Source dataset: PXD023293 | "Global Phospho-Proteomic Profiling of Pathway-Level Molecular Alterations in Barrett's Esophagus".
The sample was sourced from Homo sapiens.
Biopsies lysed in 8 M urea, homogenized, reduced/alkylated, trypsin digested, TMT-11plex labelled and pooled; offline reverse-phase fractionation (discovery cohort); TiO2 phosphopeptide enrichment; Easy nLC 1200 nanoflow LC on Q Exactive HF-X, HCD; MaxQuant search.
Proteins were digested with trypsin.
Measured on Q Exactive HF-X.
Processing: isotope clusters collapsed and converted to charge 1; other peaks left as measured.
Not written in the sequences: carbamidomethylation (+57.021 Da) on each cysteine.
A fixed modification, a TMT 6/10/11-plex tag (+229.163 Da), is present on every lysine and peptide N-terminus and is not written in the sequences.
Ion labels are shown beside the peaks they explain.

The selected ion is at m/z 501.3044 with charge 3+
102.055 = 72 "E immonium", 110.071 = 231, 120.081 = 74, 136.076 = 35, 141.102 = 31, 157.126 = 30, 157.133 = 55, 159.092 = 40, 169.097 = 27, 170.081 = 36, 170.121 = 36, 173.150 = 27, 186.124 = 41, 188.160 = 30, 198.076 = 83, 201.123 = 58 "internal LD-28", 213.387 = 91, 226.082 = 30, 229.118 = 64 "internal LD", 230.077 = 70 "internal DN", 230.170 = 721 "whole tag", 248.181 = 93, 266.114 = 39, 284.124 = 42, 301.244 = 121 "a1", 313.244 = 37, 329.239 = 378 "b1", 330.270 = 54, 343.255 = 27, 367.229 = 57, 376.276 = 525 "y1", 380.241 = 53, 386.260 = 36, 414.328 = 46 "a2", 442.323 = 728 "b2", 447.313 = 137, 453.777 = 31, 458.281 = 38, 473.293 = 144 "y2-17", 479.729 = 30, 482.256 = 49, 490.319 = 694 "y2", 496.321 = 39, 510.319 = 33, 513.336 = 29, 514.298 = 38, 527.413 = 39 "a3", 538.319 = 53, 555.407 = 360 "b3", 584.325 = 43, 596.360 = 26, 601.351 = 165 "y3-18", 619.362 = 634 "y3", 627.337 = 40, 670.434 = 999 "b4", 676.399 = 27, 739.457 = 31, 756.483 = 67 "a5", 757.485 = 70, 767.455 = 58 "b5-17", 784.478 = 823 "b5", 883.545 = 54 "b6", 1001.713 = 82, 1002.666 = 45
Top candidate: VLLDNVENK
Estimated probability: 99%
Formula: C61[13C]8H118N14[15N]2O20; Precursor mass error: -0.2 ppm; Explained intensity: 76%; Stretches of unproven order: none